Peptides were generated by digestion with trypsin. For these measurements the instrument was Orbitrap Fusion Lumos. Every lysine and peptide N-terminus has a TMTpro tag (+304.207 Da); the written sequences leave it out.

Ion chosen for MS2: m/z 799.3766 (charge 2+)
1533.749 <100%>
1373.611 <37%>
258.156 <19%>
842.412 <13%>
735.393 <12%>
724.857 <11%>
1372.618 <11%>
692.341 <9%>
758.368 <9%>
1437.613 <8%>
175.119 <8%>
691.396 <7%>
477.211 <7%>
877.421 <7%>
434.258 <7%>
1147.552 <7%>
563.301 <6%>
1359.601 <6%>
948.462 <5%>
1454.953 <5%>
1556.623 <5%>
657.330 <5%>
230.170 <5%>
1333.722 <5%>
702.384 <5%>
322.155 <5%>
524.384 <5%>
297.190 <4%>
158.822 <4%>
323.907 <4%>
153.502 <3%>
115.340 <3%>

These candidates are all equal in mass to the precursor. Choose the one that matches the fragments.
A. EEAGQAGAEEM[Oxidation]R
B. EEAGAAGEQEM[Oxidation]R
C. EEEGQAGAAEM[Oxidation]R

It is C, EEEGQAGAAEM[Oxidation]R. Matches among the b and y ions: 5 for A, 5 for B and 8 for C.

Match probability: 99%
Annotation: 175.119 = y(1), 258.156 = y(2)-CH4SO, 322.155 = y(2), 434.258 = b(1), 563.301 = b(2), 657.330 = y(7)-CH4SO, 692.341 = b(3), 842.412 = y(9)-CH4SO, 877.421 = b(5), 948.462 = b(6), 1147.552 = b(9)